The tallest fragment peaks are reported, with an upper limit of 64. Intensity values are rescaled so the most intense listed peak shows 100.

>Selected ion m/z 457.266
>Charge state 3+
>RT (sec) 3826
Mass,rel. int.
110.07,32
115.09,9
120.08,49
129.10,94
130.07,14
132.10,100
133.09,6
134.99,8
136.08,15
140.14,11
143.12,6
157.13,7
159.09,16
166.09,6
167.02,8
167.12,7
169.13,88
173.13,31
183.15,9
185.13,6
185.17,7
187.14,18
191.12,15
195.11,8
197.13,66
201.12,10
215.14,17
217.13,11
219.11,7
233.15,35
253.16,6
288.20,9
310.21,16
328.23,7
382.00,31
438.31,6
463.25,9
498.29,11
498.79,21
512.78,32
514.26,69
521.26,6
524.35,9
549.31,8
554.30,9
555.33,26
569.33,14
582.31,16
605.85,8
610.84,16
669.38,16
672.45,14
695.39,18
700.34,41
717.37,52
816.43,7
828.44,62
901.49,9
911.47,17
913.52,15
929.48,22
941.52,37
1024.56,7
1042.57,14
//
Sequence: LREDWKPVLTI - 99%
Cleavages seen: 7 of 10
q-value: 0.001
Order taken from the database: L1-D4
Fragment annotation: 132.10 = y1, 159.09 = immonium W, 191.12 = b3-H2O(2+), 215.14 = y2-H2O, 233.15 = y2, 253.16 = b2-NH3, 310.21 = int. PVL, 328.23 = y3-H2O, 438.31 = int. KPVL, 463.25 = b7(2+), 512.78 = b8(2+), 514.26 = b4, 524.35 = y5-H2O, 569.33 = b9(2+), 610.84 = b10-H2O(2+), 700.34 = b5, 828.44 = b6, 1024.56 = b8

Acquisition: Species listed for the study: Escherichia coli and Homo sapiens. Sample details: strain: A549; material: cells. No digest: the peptides were measured without adding a protease. Spectra from Orbitrap Exploris 480, fragmentation method HCD.